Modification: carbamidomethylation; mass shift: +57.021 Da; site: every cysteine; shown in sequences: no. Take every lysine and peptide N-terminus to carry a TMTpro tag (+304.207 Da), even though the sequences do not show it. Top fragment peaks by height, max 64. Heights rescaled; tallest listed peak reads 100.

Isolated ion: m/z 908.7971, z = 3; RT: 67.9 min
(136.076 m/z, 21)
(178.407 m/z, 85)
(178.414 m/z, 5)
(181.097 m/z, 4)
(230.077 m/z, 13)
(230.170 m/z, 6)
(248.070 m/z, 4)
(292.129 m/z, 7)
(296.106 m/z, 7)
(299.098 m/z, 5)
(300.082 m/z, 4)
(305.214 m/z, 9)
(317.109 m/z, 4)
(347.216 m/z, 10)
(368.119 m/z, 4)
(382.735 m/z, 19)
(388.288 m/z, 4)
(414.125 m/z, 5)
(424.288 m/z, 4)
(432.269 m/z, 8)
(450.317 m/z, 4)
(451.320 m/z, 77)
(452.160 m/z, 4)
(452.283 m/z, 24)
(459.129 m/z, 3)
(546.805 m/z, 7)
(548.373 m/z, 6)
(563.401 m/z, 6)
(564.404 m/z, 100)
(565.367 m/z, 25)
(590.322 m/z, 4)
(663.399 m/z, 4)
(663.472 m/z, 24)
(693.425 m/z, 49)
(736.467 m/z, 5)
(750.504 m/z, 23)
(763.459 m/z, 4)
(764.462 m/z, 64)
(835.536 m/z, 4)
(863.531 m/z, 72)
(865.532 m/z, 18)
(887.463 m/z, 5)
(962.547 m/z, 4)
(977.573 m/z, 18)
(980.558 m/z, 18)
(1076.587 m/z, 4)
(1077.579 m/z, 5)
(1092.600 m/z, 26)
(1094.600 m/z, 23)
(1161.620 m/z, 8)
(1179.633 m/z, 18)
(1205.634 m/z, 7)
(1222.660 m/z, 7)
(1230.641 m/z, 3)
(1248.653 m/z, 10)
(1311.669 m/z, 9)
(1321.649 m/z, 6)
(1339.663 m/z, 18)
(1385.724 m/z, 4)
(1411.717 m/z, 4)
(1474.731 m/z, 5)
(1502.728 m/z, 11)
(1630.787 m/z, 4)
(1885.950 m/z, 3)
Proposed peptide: FLQAVNDSCYQNDDSVLK
Certainty: 0.99
Mods: only the fixed ones
Chemical formula: C106[13C]14H188N26[15N]4O39S
Error: -1.0 ppm
Source protein: Importin-5 (IPO5, O00410)
Residues: 221-238
Cleavage: one end was not made by the enzyme
Peak annotations:
mz,ion
564.404,y2
451.320,y1
863.531,b5
764.462,b4
693.425,b3
1092.600,b7
565.367,b2
452.283,b1
663.472,y3
1094.600,y7
750.504,y4
136.076,imm(Y)
977.573,b6
1339.663,b9
980.558,y6
1179.633,b8
865.532,y5
230.077,ND internal
1502.728,b10
305.214,whole tag
1311.669,a9
1161.620,b8-H2O
292.129,YQ internal
1205.634,y8-NH3
1222.660,y8
1321.649,b9-H2O
736.467,a4
299.098,NDS-H2O internal
1077.579,y7-NH3
1474.731,a10
1076.587,y7-H2O
1630.787,b11
835.536,a5
424.288,a1
452.160,CYQ internal
1385.724,y9
248.070,SC internal
317.109,NDS internal
962.547,y6-H2O

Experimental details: The origin of the sample is Homo sapiens. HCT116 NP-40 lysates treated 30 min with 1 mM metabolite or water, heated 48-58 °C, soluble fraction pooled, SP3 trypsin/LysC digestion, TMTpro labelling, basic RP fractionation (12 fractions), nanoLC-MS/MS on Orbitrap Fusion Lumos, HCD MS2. Recorded for this sample: strain: HCT116; material: cell lysate; extract: soluble fraction after 48-58 °C heat gradient; multiplexed treatments: water control, O-acetyl-ADP-ribose, ADP-ribose, nicotinamide, NAD, AMP (1 mM each). The protease used was trypsin. Fragmentation: HCD; instrument: Orbitrap Fusion Lumos.